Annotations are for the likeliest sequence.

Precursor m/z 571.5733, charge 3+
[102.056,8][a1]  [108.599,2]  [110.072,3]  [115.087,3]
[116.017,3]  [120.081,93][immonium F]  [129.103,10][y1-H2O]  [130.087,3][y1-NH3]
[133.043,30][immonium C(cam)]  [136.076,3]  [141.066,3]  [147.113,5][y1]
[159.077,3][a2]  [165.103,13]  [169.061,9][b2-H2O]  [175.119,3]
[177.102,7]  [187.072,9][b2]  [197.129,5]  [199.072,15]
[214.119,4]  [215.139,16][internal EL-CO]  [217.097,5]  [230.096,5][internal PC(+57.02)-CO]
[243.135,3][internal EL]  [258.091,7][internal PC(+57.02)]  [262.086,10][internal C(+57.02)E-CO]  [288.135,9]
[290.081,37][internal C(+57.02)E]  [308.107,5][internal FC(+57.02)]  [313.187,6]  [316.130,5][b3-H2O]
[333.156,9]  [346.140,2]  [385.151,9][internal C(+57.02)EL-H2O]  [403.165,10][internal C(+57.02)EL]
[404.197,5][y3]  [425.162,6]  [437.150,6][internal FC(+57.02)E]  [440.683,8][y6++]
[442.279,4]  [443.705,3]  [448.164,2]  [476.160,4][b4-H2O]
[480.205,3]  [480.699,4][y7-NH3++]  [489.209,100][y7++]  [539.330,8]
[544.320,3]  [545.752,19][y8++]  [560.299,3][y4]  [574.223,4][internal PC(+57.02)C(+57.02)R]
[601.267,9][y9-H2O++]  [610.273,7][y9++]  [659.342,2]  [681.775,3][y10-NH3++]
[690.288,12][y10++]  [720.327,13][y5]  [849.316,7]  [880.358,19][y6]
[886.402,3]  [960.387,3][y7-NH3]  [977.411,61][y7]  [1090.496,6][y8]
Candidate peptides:
- EGFC(+57.02)ELPC(+57.02)C(+57.02)RPC(+57.02)K (prob. 0.99)
PTMs: carbamidomethylation on C4, carbamidomethylation on C8, carbamidomethylation on C9 and carbamidomethylation on C12; Share of listed intensity explained: 80%; Bond coverage: 10 of 12; Observed mass: 1711.698 Da; Order not fixed by the main ion series: E1-G2, P11-C12

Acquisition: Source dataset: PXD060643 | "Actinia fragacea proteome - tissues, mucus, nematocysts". The origin of the sample is Actinia fragacea. The sample: extract: SDT buffer protein extract, trypsin digest. The digesting enzyme was trypsin. For these measurements the instrument was Q Exactive HF and fragmentation was done by HCD.